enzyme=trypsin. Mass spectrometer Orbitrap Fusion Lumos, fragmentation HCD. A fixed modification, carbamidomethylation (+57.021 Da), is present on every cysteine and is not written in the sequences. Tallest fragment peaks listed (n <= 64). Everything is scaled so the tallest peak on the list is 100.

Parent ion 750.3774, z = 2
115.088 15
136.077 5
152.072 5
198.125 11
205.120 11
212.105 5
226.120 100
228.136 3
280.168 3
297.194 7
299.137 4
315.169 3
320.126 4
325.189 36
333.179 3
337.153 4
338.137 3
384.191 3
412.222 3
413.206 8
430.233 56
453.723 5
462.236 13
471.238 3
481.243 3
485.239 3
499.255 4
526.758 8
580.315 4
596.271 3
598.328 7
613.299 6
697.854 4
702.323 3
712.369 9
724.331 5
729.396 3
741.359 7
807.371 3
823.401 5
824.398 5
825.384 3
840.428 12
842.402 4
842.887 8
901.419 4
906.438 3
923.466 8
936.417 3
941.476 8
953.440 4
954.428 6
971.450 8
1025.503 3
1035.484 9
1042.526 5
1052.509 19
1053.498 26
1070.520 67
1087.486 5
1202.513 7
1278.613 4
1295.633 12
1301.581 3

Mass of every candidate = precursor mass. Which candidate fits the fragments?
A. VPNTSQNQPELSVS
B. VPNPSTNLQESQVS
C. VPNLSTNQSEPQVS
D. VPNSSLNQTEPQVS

VPNSSLNQTEPQVS, option D.

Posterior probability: 99%
Peak identities:
205.12	y2
333.18	y3
430.23	y4
485.24	b5
598.33	b6
712.37	b7
840.43	b8
941.48	b9
1070.52	b10
1295.63	b12
315.17	y3-H2O
412.22	y4-H2O
413.21	y4-NH3
580.32	b6-H2O
823.40	b8-NH3
923.47	b9-H2O
1052.51	b10-H2O
1053.50	b10-NH3
1278.61	b12-NH3
1042.53	a10
198.13	int(PQ-CO)
212.11	int(PN)
226.12	int(PQ)
228.14	int(LN)
299.14	int(PNS)
325.19	int(PQV)
499.26	int(PNSSL)
613.30	int(PNSSLN)
824.40	b8-NH3 isotope